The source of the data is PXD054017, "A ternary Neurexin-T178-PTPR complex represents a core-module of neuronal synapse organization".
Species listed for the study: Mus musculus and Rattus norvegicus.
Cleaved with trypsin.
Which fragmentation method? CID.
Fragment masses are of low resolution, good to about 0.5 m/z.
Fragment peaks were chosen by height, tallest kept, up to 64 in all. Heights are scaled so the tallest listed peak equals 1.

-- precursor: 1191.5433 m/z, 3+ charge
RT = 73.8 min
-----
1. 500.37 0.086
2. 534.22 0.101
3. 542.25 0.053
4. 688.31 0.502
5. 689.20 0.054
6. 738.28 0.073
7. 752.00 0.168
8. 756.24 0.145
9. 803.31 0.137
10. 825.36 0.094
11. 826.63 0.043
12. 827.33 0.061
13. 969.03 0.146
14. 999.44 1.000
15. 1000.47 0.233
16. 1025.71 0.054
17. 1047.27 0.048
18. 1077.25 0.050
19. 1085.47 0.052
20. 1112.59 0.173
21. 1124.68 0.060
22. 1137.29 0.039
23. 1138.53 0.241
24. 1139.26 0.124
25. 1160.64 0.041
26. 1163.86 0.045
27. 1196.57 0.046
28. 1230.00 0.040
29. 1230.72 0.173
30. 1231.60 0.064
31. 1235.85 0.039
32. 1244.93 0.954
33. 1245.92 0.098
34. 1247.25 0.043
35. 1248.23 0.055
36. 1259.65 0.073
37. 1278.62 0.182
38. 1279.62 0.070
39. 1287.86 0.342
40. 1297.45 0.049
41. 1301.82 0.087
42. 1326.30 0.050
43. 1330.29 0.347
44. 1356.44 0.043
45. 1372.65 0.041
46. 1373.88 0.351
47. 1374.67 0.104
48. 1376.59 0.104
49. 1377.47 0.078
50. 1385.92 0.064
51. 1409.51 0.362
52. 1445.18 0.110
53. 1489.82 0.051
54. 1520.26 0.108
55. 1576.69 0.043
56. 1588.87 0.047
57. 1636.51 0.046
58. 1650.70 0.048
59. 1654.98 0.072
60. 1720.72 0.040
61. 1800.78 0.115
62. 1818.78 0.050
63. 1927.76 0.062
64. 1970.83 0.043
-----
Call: TATM(ox)LC(triox)AASGNPDPEITWFKDFLPVDPSASNGR [90%]
Precursor error: -4.3 ppm; Bond coverage: 21 of 32; Neutral mass: 3571.608 Da; Order not fixed by the main ion series: T1-T3, P14-E15, T17-W18, P24-V25, P27-R33
Fragment annotation:
999.44  y10
1244.93  y22++
688.31  y7
1409.51  y26++
1373.88  y25++
1330.29  y24++
1287.86  b23++
1138.53  y20++
1000.47  y10 M+1
1278.62  b23-H2O++
1230.72  b22++
1112.59  y11
752.00  y14++
969.03  y17++
756.24  b7
803.31  y8
1445.18  y27++
1520.26  y28++
1376.59  b25-H2O++ or b14-H2O
1374.67  y13
534.22  b5
825.36  y15++
1301.82  y23++
500.37  y10++
1259.65  y12
738.28  b7-H2O
827.33  b8
1025.71  y18++
689.20  y7 M+1
1085.47  b11
1297.45  b13
1650.70  y30++
1636.51  b16
1196.57  y21++
1576.69  y29++
1720.72  b17-NH3